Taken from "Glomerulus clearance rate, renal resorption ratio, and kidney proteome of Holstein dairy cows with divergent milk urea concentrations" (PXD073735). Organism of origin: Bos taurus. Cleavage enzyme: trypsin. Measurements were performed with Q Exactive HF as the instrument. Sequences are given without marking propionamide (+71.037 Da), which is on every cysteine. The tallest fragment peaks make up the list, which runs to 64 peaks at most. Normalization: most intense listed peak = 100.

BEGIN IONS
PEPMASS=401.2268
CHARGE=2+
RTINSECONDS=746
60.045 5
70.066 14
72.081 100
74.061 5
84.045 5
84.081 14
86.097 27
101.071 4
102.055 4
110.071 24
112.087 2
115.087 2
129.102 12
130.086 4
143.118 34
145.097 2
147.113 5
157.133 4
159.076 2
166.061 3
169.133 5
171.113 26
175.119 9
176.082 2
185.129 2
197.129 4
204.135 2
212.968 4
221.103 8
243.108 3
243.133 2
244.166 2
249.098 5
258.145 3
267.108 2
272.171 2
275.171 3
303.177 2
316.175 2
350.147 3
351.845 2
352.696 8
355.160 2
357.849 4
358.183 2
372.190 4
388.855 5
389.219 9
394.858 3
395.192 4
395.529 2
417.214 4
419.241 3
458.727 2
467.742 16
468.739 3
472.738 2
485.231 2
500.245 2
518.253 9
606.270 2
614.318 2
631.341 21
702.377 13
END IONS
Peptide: VALENQK
Estimated confidence: 0.99
Modifications: none; Theoretical neutral mass: 800.4392 Da; Matched intensity: 64%; Backbone bonds with an ion: 6 of 6; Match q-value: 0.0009; Protein: Syntaxin-4 (STX4, Q3SWZ3); Position in protein: 261-267; Species: Bos taurus; Measured neutral mass: 800.439 Da; Stretches of unproven order: none
Peak annotations:
y1	147.113
y2	275.171
y3	389.219
y4	518.253
y5	631.341
y5++	316.175
y6	702.377
b2	171.113
y1-H2O	129.102
y1-NH3	130.086
y2-NH3	258.145
y3-NH3	372.190
y4-H2O	500.245
y5-NH3	614.318
a2	143.118
int AL-CO	157.133
int AL	185.129
int NQ	243.108
int LE	243.133
immonium V	72.081
immonium E-H2O	84.045
immonium K-NH3	84.081
immonium L/I	86.097
immonium Q	101.071
immonium E	102.055